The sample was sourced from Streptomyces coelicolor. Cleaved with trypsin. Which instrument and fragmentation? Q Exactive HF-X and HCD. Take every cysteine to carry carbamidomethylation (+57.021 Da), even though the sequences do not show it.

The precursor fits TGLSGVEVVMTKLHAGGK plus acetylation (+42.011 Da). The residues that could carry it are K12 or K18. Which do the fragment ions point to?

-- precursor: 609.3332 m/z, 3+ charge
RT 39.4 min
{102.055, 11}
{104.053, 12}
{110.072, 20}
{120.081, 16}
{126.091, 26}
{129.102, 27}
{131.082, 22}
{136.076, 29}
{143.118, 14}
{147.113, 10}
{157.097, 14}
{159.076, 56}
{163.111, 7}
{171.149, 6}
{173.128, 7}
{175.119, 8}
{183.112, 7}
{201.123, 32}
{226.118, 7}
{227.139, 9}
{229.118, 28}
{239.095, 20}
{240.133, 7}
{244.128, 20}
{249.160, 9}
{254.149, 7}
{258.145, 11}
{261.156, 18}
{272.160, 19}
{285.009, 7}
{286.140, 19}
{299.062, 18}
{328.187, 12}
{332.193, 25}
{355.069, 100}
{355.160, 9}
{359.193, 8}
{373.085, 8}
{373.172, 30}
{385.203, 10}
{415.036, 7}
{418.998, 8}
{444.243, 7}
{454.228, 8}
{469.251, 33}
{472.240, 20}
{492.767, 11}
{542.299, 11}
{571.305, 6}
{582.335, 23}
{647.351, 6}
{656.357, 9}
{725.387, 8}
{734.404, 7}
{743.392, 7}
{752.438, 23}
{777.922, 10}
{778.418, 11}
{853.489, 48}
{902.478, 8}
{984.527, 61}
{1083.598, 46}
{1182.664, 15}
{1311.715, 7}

Position of the modification: K12. Written out: TGLSGVEVVMTK[+42.0106]LHAGGK. Checked against y4 at 332.193, y5 at 469.251 and y6 at 582.335: K12 fits, no fit for K18.

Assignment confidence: 0.99
Assigned peaks:
mz,ion
102.055,imm. E
104.053,imm. M
110.072,imm. H
126.091,imm. K(ac)-NH3
129.102,y1-H2O
131.082,y3^2
143.118,imm. K(ac)
147.113,y1
157.097,int. GV
159.076,b2
173.128,int. LS-CO
183.112,int. LS-H2O
201.123,int. LS
229.118,int. VE
240.133,int. GLS-H2O
244.128,y3-NH3
254.149,b3-H2O
258.145,int. GLS
261.156,y3
272.160,b3
286.140,int. GVE
328.187,int. VEV
332.193,y4
359.193,b4
373.172,int. SGVE
469.251,y5
492.767,y9^2
542.299,y10^2
582.335,y6
647.351,y12-H2O^2
656.357,y12^2
725.387,b8-H2O
734.404,y14^2
743.392,b8
752.438,y7
777.922,y15^2
778.418,y15^2+i
853.489,y8
984.527,y9
1083.598,y10
1182.664,y11
1311.715,y12